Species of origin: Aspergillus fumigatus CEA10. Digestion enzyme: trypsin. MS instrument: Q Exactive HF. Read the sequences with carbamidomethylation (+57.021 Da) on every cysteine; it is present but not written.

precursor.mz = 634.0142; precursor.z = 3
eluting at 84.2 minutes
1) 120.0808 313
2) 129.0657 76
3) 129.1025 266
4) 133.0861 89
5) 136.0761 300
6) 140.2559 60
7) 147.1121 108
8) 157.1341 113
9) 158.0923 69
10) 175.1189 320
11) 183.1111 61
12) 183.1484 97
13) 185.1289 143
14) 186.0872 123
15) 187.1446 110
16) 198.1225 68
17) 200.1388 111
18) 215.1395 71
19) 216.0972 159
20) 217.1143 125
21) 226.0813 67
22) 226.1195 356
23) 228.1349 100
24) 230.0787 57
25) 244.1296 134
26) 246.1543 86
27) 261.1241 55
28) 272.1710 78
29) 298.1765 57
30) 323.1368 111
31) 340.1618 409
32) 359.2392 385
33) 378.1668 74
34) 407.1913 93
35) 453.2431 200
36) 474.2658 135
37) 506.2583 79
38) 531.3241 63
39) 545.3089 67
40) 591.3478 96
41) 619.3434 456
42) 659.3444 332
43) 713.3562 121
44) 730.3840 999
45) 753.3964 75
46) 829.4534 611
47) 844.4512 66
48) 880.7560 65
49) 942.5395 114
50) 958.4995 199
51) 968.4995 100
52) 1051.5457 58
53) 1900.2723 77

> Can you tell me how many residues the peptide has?
Number of residues: 17.

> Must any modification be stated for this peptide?
No reportable modification.

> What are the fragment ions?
{"175.12": "y1 +R", "246.15": "y2 +A", "359.24": "y3 +L", "474.27": "y4 +D", "545.31": "y5 +A", "659.34": "y6 +N", "730.38": "y7 +A", "829.45": "y8 +V", "942.54": "y9 +L", "244.13": "b2 +KD", "407.19": "b3 +Y", "506.26": "b4 +V", "619.34": "b5 +L", "844.45": "b7 +PQ", "958.50": "b8 +N", "158.09": "y1-NH3", "713.36": "y7-NH3", "226.12": "b2-H2O", "591.35": "a5", "157.13": "LA-CO internal", "185.13": "LA internal", "186.09": "AN internal", "200.14": "NL-CO internal", "228.13": "NL internal", "340.16": "PQN internal", "378.17": "DYV internal", "453.24": "LPQN internal", "136.08": "immonium Y"}

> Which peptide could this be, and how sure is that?
- KDYVLPQNLVANADLAR	secure, 99%

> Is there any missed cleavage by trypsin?
Yes; the enzyme missed 1, after K1.

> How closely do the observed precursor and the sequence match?
Computed m/z 634.0144, giving -0.3 ppm error.

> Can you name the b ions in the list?
b2, b3, b4, b5, b7 and b8.